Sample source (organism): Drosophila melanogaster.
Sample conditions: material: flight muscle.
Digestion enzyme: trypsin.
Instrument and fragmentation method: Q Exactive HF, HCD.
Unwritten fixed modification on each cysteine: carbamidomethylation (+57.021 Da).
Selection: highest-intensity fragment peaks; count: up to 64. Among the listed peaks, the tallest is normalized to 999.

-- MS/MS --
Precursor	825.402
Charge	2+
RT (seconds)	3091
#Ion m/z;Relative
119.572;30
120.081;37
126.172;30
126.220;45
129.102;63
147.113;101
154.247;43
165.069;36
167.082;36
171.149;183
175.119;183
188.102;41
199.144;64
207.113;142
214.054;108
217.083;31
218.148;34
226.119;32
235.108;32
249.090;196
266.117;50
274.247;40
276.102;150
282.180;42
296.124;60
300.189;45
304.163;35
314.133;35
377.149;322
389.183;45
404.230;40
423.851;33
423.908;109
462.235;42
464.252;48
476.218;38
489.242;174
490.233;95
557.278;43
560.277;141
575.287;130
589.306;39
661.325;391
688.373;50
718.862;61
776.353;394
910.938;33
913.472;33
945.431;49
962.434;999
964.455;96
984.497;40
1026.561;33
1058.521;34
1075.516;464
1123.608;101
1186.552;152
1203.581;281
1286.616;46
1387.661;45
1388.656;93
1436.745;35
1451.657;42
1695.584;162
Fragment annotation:
mz,ion
175.119,y1
304.163,y2
489.242,y4
560.277,y5
661.325,y6
776.353,y7
962.434,y8
1075.516,y9
1203.581,y10
1451.657,y12
199.144,b2
300.189,b3
575.287,b5
688.373,b6
1186.552,y10-NH3
1286.616,y11-CH4SO
1387.661,y12-CH4SO
282.180,b3-H2O
557.278,b5-H2O
171.149,a2
217.083,int(DT)
249.090,int(TM(+15.99))
276.102,int(M(+15.99)Q)
377.149,int(TM(+15.99)Q)
389.183,int(M(+15.99)QI)
476.218,int(VTM(+15.99)Q)
490.233,int(TM(+15.99)QI)
Top hit: VVTM(+15.99)QIWDTAGQER
Confidence: 0.99
Mods: oxidation on M4 | Calculated monoisotopic mass: 1648.7879 Da | Explained intensity: 70% | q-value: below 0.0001 | Protein: Ras-related protein Rab7 (Rab7, O76742) | Species: Drosophila melanogaster